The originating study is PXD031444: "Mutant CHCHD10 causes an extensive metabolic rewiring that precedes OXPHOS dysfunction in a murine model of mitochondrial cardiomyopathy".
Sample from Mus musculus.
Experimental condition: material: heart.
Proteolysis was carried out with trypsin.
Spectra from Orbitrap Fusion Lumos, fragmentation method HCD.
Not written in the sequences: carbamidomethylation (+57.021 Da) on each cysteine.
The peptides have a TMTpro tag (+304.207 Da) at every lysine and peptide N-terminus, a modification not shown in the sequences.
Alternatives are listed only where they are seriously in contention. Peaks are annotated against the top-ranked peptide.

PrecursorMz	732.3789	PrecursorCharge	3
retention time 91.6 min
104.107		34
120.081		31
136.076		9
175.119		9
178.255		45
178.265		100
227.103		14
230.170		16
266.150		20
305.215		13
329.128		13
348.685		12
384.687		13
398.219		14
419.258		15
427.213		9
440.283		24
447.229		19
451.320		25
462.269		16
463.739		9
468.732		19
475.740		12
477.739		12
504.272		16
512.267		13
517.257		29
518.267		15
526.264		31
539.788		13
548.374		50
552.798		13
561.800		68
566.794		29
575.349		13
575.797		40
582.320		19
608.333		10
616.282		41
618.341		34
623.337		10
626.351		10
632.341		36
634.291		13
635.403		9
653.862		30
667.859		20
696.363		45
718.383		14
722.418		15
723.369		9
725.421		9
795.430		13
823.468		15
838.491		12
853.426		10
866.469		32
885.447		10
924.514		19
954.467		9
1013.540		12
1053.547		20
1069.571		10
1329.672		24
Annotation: 175.119 y1, 462.269 y4, 575.349 y5, 722.418 y6, 823.468 y7, 924.514 y8, 1053.547 y9, 1329.672 y11, 419.258 b1, 582.320 b2, 696.363 b3, 795.430 b4, 866.469 b5, 1013.540 b6, 120.081 immonium F, 136.076 immonium Y, 305.215 intact tag
Candidate sequences: {"NYNVAFEETTFLSLSR": "90%"}
Share of listed intensity explained: 24%; Bonds covered: 13 of 15; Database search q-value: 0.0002; Protein: Striated muscle-specific serine/threonine-protein kinase (Speg, Q62407); Protein positions: 1816-1831; Taxon: Mus musculus; Order not shown by the fragments: S13-S15